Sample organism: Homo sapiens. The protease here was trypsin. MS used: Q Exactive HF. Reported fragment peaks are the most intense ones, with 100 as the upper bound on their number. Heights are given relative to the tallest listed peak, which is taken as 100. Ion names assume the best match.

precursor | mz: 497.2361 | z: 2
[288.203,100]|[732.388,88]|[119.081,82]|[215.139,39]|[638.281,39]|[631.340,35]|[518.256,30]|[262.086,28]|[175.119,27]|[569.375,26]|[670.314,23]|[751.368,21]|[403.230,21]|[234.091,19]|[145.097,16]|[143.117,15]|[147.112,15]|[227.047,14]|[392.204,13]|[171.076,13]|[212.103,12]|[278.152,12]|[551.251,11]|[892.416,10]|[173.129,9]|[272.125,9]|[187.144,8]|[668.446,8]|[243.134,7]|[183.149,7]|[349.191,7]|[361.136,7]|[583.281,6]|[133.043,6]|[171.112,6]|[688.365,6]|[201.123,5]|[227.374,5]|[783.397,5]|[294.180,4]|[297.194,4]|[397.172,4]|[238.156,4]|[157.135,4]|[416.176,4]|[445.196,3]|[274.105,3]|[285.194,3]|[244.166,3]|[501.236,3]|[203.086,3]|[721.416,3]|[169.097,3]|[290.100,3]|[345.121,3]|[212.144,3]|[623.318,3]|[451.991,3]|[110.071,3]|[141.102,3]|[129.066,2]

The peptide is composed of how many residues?
The peptide has 8 residues.

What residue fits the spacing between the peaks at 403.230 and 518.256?
Spacing 115.026 -> aspartate (D), residue mass 115.027.

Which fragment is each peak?
288.203 -> y2; 732.388 -> y6; 215.139 -> internal-TL; 631.340 -> y5; 518.256 -> y4; 262.086 -> b2; 175.119 -> y1; 403.230 -> y3; 234.091 -> a2; 892.416 -> y7; 187.144 -> internal-TL-CO; 133.043 -> immonium C(cam); 345.121 -> b3-H2O

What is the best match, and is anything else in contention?
TC[+57.0215]TLDDLR
Match probability: 99%
Other possibilities: n/a

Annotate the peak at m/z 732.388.
The signal at m/z 732.388 corresponds to y6, namely the last 6 residues (TLDDLR), charge 1+.

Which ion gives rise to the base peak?
The ion observed at m/z 288.203 is y2. It represents the last 2 residues (LR), charge 1+.

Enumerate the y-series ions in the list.
y1, y2, y3, y4, y5, y6 and y7.

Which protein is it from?
Intermembrane lipid transfer protein VPS13C (VPS13C, Q709C8), residues 1997 to 2004.